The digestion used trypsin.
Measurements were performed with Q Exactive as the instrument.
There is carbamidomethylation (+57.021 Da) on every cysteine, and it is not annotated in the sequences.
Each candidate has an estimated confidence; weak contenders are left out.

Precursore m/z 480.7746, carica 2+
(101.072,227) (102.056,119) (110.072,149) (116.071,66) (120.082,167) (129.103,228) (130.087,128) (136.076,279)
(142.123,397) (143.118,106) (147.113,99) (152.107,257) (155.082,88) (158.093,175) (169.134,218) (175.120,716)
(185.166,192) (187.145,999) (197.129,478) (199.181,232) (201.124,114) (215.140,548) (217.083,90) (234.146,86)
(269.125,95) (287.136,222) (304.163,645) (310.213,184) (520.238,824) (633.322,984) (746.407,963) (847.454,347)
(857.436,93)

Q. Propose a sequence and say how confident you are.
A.
#1 LTILSEER (0.99)

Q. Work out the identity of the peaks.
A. immonium E = 102.056; y1-NH3 = 158.093; y1 = 175.120; a2 = 187.145; b2-H2O = 197.129; LS internal = 201.124; b2 = 215.140; SE internal = 217.083; y2-NH3 = 287.136; y2 = 304.163; b3-H2O = 310.213; y4 = 520.238; y5 = 633.322; y6 = 746.407; y7 = 847.454

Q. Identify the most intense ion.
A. Ion: a2. m/z: 187.145. Corresponds to the first 2 residues (LT), charge 1+, minus CO.

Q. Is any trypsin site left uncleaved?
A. None present.